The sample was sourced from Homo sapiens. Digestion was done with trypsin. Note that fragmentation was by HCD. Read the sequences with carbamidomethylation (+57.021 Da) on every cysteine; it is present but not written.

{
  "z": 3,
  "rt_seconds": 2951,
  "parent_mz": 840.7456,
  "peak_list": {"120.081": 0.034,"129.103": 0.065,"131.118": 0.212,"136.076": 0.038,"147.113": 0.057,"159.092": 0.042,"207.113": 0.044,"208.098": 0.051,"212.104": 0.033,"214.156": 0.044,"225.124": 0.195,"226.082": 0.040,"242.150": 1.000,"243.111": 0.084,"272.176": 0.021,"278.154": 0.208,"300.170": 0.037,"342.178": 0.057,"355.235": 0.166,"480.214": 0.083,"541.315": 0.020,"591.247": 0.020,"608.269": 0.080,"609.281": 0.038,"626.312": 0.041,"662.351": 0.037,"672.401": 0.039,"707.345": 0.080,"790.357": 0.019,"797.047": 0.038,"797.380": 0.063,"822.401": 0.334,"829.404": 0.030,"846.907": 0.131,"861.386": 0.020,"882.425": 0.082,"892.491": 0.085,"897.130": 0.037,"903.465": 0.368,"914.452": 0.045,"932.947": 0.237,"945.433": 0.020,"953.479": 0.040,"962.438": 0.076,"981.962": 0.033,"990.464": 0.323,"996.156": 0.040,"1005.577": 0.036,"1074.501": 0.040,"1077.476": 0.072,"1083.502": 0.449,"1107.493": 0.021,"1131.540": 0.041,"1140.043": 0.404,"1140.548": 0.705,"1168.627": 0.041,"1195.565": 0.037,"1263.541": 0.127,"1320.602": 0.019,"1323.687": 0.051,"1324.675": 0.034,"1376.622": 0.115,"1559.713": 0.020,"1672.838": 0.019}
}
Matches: {"LQIWDTAGQERFN(deam)SITSAYYR": "low, 55%", "LQIWDTAGQ(deam)ERFNSITSAYYR": "very low, 35%"}
The doubt is over which residue is modified.
Taxon: Homo sapiens
Measured neutral mass: 2519.215 Da
Fragment assignments, assuming the first:
846.907: y14^2
882.425: y15^2
932.947: y16^2
990.464: y17^2
1083.502: y18^2
1140.043: y19^2
242.150: b2
355.235: b3
541.315: b4
1074.501: y18-H2O^2
1131.540: y19-NH3^2
1195.565: y20-NH3^2
225.124: b2-NH3
214.156: a2
272.176: int(IW-CO)
300.170: int(IW)
120.081: immonium F
136.076: immonium Y
159.092: immonium W
1140.548: y19^2 13C